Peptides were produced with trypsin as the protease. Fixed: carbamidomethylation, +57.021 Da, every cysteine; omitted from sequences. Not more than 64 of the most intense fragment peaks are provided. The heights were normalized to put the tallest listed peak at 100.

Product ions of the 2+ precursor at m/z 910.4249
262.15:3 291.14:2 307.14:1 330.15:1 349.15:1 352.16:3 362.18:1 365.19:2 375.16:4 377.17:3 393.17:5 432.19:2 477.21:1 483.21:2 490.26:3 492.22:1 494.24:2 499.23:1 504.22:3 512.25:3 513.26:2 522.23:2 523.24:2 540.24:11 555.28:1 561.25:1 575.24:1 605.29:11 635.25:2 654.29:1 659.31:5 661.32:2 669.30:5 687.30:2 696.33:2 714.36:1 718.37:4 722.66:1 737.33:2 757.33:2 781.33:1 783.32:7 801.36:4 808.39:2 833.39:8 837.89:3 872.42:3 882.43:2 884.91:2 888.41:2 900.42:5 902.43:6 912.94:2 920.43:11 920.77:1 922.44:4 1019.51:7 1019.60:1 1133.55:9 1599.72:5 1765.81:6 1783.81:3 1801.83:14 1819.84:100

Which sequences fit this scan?
1. FGSTFFNVSDLDLDSR - 0.99

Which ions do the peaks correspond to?
precursor: 1819.84
y5: 605.29
y8: 920.43
b5: 540.24
y10: 1133.55
y7: 833.39
y9: 1019.51
y8-H2O: 902.43
a6: 659.31
b6-H2O: 669.30
b8: 900.42
b4: 393.17
b4-H2O: 375.16
b7: 801.36
y6: 718.37
y2: 262.15
y4: 490.26
y3: 377.17
a5: 512.25
a8: 872.42
b6: 687.30
y14^2+: 808.39
b5-H2O: 522.23
b8-H2O: 882.43

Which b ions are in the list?
b4, b5, b6, b7 and b8.